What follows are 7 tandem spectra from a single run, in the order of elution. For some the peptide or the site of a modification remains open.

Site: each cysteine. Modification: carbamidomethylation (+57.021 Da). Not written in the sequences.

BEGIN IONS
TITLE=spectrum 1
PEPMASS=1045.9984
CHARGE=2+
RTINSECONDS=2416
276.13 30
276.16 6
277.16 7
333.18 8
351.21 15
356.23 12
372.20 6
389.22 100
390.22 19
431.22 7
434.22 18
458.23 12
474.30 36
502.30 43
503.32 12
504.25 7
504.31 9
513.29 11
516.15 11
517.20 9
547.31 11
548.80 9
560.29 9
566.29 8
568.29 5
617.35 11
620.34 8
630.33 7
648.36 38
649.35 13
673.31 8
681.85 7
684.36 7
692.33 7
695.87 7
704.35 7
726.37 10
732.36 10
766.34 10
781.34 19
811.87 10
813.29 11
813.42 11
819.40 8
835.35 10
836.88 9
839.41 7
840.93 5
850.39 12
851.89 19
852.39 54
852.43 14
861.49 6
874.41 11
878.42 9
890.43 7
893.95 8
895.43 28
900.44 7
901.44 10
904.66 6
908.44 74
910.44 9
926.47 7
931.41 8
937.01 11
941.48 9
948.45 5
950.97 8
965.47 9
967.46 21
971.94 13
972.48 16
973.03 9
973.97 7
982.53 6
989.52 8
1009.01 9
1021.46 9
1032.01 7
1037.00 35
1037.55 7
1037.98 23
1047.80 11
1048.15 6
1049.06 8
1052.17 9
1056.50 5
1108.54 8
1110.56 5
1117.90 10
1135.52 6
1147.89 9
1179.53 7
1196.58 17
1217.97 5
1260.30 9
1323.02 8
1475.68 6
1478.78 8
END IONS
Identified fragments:
ion	m/z
b(3)	389.22
y(16) 2+	908.44
b(4)	502.30
y(6)	648.36
a(4)	474.30
precursor-H2O 2+	1037.00
b(2)	276.13
b(7)	895.43
y(15) 2+	851.89
y(4)	434.22
y(11)	1196.58
y(17) 2+	972.48
y(5)	547.31
b(6)	732.36
y(3)	333.18
internal TLTD	431.22
b(8)-H2O	948.45
Match: FQLLN[Deamidated]DYAANYETLTDAK (50%); alternatively FQLIN[Deamidated]DYAANYETLTDAK (50%)
The sequence fits with Ile and with Leu.

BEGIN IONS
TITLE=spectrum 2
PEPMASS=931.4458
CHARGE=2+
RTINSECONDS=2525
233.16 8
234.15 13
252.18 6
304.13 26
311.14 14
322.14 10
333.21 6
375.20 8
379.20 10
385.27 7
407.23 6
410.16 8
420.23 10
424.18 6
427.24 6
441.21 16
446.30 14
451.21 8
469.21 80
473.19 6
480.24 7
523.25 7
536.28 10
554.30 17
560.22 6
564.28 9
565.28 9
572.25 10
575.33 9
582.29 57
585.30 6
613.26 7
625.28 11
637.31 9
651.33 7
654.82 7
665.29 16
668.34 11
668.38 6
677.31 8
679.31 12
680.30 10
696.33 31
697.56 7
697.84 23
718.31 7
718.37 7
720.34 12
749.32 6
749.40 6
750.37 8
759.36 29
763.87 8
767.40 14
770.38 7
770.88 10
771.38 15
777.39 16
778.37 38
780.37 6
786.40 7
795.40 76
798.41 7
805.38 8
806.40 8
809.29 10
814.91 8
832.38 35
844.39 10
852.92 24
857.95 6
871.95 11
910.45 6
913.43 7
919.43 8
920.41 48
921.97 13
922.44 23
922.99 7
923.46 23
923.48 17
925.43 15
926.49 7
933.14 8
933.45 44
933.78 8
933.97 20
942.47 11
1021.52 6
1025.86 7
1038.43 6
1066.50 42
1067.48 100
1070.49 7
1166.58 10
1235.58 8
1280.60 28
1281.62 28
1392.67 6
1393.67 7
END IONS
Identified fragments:
ion	m/z
y(9)	1067.48
b(4)	469.21
b(7)	795.40
b(5)	582.29
y(8)	920.41
b(7)-NH3	778.37
b(6)	696.33
y(11)	1280.60
b(3)-H2O	304.13
precursor-H2O 2+	922.44
a(4)	441.21
b(7)-H2O	777.39
y(13) 2+ isotope	771.38
b(8)-NH3	925.43
internal YF	311.14
a(7)	767.40
y(4)	446.30
y(2)	234.15
b(6)-NH3	679.31
b(8)	942.47
a(6)	668.34
y(10)	1166.58
y(13) 2+	770.88
b(3)	322.14
b(5)-H2O	564.28
y(5)	575.33
y(7)	805.38
y(12)	1393.67
y(3)	333.21
Match: GTYFINVFDN[Deamidated]DELVSK (95%)
Theoretical neutral mass: 1860.8782 Da
Mass error: -0.6 ppm
Protein match: Chromosome segregation protein SMC (NU08_0546, A0A444W5H0)
Residues whose order the peaks leave open: G1-Y3, N10-D11, S15-K16

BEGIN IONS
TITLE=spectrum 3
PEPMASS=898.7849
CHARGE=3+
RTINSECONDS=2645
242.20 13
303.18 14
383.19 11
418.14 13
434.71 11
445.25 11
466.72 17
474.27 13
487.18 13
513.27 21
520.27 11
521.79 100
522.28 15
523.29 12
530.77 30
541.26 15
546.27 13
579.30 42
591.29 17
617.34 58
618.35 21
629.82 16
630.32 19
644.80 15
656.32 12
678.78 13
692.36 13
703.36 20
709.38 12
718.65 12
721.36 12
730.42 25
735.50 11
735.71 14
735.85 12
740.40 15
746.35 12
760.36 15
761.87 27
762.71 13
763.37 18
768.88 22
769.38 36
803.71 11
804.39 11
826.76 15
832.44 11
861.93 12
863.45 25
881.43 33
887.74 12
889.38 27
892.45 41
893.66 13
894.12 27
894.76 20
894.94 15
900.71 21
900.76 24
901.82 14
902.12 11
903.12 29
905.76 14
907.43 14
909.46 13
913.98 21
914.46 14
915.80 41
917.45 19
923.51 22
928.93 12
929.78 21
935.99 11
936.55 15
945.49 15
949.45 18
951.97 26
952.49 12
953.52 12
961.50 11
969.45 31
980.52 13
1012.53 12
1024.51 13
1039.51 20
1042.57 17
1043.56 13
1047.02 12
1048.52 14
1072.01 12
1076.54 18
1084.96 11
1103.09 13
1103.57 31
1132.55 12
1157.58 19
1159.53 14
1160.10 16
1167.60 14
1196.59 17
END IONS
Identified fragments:
ion	m/z
y(10) 2+	521.79
y(6)	617.34
y(11) 2+	579.30
precursor-H2O 3+	892.45
y(7)	730.42
y(5)-NH3	513.27
y(13) 2+	703.36
y(11)	1157.58
b(6)-H2O	630.32
b(5)	591.29
y(10)	1042.57
y(12) 2+	629.82
y(3)	303.18
b(4)	520.27
Match: FMLQAGANNLLDFTDPSQISNLAGR with an M+1 precursor (85%)
Theoretical neutral mass: 2692.3279 Da
Residues whose order the peaks leave open: F1-Q4, G6-D12, P16-Q18, S20-L22, A23-R25

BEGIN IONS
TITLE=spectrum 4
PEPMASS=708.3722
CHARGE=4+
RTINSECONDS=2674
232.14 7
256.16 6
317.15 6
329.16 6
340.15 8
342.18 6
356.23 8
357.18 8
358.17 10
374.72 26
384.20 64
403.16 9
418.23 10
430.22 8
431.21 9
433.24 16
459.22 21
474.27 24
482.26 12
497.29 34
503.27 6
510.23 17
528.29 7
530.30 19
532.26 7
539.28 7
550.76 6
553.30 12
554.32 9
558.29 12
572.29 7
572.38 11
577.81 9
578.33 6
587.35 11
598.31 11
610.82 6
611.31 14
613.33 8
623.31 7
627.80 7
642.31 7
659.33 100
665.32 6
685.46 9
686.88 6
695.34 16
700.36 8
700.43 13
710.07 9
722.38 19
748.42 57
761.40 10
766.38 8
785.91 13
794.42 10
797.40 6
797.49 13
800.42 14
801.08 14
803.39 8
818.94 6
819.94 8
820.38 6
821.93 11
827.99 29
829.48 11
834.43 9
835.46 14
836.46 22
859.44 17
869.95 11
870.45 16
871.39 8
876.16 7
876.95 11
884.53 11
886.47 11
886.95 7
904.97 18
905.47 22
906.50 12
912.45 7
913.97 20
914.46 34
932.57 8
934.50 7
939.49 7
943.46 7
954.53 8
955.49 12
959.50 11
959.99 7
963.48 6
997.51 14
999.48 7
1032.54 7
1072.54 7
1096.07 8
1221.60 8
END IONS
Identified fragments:
ion	m/z
b(3)	384.20
y(6)	748.42
b(4)	497.29
y(6) 2+	374.72
y(15) 2+	836.46
b(15) 2+ isotope	870.45
b(18) 2+	997.51
y(7)	835.46
y(8)	906.50
b(15) 2+	869.95
y(7) 2+	418.23
b(14) 2+	834.43
b(7)	766.38
Match: FVHIPGDLDYILHFASPASPIDYLK with an M+2 precursor (85%)
Theoretical neutral mass: 2827.4585 Da
Residues whose order the peaks leave open: F1-H3, P5-D7, L8-Y10, I11-F14, S16-P17, P20-K25

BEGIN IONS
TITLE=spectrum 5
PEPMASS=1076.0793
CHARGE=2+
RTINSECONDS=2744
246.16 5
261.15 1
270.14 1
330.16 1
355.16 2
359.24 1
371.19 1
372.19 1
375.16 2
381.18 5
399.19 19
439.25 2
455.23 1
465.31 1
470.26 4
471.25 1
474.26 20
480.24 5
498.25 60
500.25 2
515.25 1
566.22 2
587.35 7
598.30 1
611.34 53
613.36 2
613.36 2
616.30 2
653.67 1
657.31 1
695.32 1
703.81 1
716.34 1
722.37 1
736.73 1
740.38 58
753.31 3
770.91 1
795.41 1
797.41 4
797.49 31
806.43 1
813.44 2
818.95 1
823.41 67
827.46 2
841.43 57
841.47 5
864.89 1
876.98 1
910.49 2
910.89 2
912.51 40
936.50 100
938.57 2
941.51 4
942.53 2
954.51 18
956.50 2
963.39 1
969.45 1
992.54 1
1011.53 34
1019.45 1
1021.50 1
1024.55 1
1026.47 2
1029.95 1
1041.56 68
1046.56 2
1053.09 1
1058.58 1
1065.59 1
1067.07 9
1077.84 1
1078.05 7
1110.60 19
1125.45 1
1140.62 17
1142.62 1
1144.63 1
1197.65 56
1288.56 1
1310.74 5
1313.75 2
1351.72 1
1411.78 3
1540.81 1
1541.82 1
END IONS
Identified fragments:
ion	m/z
b(9)-H2O	936.50
y(9)	1041.56
b(8)-H2O	823.41
b(5)	498.25
b(7)	740.38
b(8)	841.43
y(11)	1197.65
b(6)	611.34
y(8)	912.51
b(10)	1011.53
y(7)	797.49
y(4)	474.26
b(11)	1110.60
b(4)	399.19
b(9)	954.51
y(10)	1140.62
precursor-H2O 2+	1067.07
y(5)	587.35
b(5)-H2O	480.24
y(12)	1310.74
y(2)	246.16
b(4)-H2O	381.18
y(17) 2+	941.51
a(5)	470.26
y(13)	1411.78
internal DPIL	439.25
a(8)	813.44
y(15) 2+	827.46
y(14) isotope	1541.82
b(3)	270.14
internal EVLE	471.25
b(7)-H2O	722.37
y(14)	1540.81
y(3)	359.24
y(16) 2+	876.98
y(14) 2+	770.91
a(4)	371.19
Match: [Delta:H(2)C(2)]-AATEVLETLGVEDPILDIAR (90%)
Theoretical neutral mass: 2150.1471 Da
Mass error: -1.4 ppm
Residues whose order the peaks leave open: A1-T3, P14-I15, A19-R20

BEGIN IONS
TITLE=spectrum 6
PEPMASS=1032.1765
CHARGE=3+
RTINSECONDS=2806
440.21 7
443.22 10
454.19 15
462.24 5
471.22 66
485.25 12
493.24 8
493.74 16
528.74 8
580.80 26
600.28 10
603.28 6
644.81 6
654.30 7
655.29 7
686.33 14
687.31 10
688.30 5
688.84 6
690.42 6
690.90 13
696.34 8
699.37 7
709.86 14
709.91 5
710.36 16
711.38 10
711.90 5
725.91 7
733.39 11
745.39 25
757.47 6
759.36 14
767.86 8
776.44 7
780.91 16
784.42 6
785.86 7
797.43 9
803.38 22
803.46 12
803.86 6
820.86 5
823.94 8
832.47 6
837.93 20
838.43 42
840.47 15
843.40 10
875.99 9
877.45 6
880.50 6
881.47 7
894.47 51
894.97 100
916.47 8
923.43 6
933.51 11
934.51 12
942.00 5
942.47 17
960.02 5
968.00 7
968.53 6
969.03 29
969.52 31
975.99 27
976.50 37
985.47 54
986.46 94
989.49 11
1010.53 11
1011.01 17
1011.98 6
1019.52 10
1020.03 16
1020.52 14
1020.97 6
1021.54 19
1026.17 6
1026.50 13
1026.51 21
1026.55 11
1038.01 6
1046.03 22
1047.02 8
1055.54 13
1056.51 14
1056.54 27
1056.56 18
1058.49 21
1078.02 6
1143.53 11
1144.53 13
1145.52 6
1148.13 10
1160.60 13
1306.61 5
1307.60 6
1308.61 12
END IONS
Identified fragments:
ion	m/z
y(8)	986.46
b(5)	471.22
y(14) 2+	803.38
precursor-H2O 3+ isotope	1026.51
b(9)	942.47
y(8) 2+	493.74
b(5)-NH3	454.19
y(13)-NH3 2+	759.36
precursor-NH3 3+	1026.50
b(10)	1055.54
y(10)	1144.53
y(3)	485.25
y(4)	600.28
y(5)	687.31
b(8)	843.40
y(13) 2+	767.86
b(7)	696.34
y(11) 2+	654.30
y(18)-NH3 2+	1011.98
y(11)	1307.60
precursor-H2O 3+	1026.17
internal ANLY	462.24
Match: GIDGQPQFVISYIAANLYSAPTTSN[Deamidated]YFR (80%)

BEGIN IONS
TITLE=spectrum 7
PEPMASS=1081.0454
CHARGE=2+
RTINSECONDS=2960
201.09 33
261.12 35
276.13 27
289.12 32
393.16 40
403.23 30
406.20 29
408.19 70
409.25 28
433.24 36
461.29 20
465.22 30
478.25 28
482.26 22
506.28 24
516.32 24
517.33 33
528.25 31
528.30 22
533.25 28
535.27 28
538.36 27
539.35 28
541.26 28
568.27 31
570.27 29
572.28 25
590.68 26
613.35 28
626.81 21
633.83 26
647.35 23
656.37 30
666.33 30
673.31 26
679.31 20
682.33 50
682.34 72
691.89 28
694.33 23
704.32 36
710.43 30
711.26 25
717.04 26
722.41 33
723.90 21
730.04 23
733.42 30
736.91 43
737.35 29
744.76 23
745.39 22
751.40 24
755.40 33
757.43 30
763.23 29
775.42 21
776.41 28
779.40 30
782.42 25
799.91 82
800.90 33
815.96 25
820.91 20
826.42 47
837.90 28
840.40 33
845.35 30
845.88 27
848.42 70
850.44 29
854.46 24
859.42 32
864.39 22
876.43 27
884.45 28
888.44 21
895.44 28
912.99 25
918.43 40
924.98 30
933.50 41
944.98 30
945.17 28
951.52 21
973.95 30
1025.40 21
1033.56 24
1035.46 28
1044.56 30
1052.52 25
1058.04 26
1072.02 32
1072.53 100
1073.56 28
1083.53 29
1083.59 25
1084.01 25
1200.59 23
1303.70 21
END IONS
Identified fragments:
ion	m/z
b(3)	408.19
y(10)	933.50
b(6)	840.40
y(8)-H2O	757.43
y(8)	775.42
Match: MIYWVFSEAVTGGNISSVAK with an M+2 precursor (25%)

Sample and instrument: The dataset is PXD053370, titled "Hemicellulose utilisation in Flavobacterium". The sample originates from Flavobacterium sp. F52. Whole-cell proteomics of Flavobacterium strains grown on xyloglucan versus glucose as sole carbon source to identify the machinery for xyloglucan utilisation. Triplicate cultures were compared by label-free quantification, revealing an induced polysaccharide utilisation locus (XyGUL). Recorded for this sample: strain: DSM2064 (UW101); material: whole cells; medium: minimal A medium with xyloglucan. Digestion protease: trypsin. For these measurements the instrument was Orbitrap Fusion.